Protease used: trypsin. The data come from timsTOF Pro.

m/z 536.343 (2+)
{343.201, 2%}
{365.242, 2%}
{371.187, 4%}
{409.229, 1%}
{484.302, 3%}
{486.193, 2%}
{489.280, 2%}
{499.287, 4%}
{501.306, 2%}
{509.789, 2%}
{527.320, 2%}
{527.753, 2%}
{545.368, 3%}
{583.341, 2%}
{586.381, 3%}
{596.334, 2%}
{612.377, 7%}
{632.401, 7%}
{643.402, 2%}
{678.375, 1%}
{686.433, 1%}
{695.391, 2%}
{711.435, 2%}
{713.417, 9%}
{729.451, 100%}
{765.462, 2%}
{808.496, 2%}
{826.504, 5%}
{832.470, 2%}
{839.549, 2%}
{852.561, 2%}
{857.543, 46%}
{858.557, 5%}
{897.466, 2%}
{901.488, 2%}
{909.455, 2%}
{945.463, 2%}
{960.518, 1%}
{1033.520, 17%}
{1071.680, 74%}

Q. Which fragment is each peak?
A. y5 at 545.37, y6 +S at 632.40, y7 +P at 729.45, y8 +K at 857.54, b5 at 527.32, b7 +SV at 713.42, b8 +I at 826.50, y7-H2O at 711.44, y8-H2O at 839.55, b6-H2O at 596.33, b8-H2O at 808.50, prec at 1071.68

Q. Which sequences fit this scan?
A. TIKPSSVIVK (very strong, 99%)

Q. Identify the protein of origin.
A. Twitchin (AM587_10015214, A0A0W8D3X8), residues 3459 to 3468; number of other genes with the same peptide: 4.

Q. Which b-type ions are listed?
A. b5, b7 and b8.